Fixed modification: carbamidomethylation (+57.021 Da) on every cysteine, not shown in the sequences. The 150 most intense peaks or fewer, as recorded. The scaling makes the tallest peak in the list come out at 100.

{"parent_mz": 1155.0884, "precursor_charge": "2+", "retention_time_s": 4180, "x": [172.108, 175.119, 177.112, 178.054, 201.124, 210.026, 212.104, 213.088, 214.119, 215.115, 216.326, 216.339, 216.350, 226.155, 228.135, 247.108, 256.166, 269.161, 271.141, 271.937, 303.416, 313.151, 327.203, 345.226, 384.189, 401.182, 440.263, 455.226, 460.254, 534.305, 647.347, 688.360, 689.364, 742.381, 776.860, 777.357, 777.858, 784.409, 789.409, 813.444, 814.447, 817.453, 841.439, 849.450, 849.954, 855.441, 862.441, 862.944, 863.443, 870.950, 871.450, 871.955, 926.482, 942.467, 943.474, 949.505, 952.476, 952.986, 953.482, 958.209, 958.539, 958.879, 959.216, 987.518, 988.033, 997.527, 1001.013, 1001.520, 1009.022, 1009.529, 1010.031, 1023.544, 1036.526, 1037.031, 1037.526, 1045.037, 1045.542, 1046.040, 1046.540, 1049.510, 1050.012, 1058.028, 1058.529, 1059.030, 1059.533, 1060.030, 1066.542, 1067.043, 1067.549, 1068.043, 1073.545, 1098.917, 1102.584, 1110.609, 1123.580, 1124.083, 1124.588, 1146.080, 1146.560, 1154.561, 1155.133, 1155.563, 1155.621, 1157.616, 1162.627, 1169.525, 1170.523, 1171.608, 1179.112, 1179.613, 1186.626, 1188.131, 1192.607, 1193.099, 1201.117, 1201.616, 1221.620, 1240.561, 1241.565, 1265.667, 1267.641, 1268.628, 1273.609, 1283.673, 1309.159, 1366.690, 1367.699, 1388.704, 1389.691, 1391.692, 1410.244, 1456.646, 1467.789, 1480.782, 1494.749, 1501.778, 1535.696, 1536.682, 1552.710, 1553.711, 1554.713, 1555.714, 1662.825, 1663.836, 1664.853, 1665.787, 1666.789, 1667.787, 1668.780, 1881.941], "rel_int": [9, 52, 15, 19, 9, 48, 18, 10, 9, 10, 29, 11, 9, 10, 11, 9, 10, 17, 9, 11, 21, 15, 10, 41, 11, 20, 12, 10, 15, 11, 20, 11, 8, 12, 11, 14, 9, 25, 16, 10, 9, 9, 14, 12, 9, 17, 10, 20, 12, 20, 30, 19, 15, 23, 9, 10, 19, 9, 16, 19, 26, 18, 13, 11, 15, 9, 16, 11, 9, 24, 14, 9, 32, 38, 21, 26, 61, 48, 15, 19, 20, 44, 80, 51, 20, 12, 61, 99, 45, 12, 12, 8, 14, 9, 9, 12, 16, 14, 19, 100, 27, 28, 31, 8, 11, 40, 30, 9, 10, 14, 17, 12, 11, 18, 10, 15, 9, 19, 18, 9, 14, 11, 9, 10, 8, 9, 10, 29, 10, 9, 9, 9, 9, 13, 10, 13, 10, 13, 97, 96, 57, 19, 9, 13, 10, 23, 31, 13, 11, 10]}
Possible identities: no confident match
Precursor neutral mass: 2308.162 Da

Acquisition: The material is from Candidatus Nitrospira inopinata. The digest was prepared with trypsin. MS2 spectra: HCD, acquired on Q Exactive HF.